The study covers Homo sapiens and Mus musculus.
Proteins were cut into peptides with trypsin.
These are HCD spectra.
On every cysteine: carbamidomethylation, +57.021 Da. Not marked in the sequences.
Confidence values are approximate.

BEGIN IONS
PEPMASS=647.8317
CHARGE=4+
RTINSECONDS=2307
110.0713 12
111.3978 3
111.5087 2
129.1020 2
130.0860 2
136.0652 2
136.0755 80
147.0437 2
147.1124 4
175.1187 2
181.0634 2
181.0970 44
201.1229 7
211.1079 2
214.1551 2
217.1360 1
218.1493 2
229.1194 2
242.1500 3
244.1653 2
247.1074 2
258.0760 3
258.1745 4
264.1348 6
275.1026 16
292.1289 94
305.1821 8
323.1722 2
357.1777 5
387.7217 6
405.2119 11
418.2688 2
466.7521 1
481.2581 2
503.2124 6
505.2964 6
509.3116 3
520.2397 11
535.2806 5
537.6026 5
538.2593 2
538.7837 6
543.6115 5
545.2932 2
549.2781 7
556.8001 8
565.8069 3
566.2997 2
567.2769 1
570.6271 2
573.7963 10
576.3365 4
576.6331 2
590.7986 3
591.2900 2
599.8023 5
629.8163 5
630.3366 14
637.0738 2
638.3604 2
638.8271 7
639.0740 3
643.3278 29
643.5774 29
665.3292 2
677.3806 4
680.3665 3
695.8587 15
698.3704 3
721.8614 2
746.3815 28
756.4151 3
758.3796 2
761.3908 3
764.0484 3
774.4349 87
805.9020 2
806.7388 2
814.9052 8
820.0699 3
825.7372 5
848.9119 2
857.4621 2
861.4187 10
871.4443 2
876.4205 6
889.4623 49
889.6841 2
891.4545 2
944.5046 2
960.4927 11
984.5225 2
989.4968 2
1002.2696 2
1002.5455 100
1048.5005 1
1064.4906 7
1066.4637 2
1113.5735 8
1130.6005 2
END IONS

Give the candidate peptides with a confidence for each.
LGQYRNEVHTMLGQSTEEIRAR
Chance of being right: 99%

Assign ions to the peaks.
175.12  y1
258.17  y4²⁺
481.26  y8²⁺
545.29  y9²⁺
573.80  y10²⁺
630.34  y11²⁺
695.86  y12²⁺
746.38  y13²⁺
814.91  y14²⁺
543.61  y14³⁺
576.63  y15³⁺
764.05  y19³⁺
806.74  y20³⁺
825.74  y21³⁺
861.42  b7
960.49  b8
549.28  b9²⁺
599.80  b10²⁺
665.33  b11²⁺
721.86  b12²⁺
590.80  b10-H2O²⁺
591.29  b10-NH3²⁺
805.90  b14-NH3²⁺
848.91  b15-H2O²⁺
643.33  precursor-H2O⁴⁺
643.58  precursor-NH3⁴⁺
110.07  imm. H
136.08  imm. Y
Probable co-eluting peptide: YQLDPTASISAK, charge 2, m/z 647.34; its peaks: y1 147.11, y2 218.15, b2 292.13, y3 305.18, b3 405.21, y4 418.27, y5 505.30, b4 520.24, y6 576.34, y7 677.38, y8 774.43, y9 889.46, b9 989.50, y10 1002.55, y11 1130.60